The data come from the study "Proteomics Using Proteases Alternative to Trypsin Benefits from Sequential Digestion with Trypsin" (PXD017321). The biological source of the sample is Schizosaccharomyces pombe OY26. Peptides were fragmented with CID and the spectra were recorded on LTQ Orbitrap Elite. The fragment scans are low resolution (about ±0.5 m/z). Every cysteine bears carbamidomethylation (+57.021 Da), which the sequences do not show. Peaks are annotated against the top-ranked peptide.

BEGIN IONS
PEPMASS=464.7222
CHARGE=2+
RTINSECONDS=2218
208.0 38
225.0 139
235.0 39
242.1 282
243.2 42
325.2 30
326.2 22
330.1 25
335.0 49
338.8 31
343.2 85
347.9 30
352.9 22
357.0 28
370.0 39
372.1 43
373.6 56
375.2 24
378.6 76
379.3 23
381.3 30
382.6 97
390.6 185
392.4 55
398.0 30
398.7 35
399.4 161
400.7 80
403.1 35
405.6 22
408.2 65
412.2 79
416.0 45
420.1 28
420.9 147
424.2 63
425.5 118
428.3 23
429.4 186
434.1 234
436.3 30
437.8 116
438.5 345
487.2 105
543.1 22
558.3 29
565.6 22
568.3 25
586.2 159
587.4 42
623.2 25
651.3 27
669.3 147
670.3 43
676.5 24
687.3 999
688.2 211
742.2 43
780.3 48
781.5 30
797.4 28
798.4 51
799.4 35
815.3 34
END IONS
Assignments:
235.0	y2+ +SE
372.1	y3+ +H
487.2	y4+ +D
586.2	y5+ +V
687.3	y6+ +T
815.3	y7+ +Q
242.1	b2+ +IQ
343.2	b3+ +T
568.3	y5-H2O+
669.3	y6-H2O+
797.4	y7-H2O+
798.4	y7-NH3+
399.4	y7-H2O++
225.0	b2-NH3+
325.2	b3-H2O+
424.2	b4-H2O+
587.4	y5+ isotope
670.3	y6-H2O+ isotope
688.2	y6+ isotope
Rank 1: IQTVDHSE
Estimated probability: 99%
PTMs: none
Molecular formula: C38H61N11O16
Intensity explained: 49%
Protein: Uncharacterized protein C4F10.09c (SPAC4F10.09c, O36021)
Position in protein: 823-830
Species: Schizosaccharomyces pombe
Observed mass: 927.430 Da
Residues the ladder does not order: S7-E8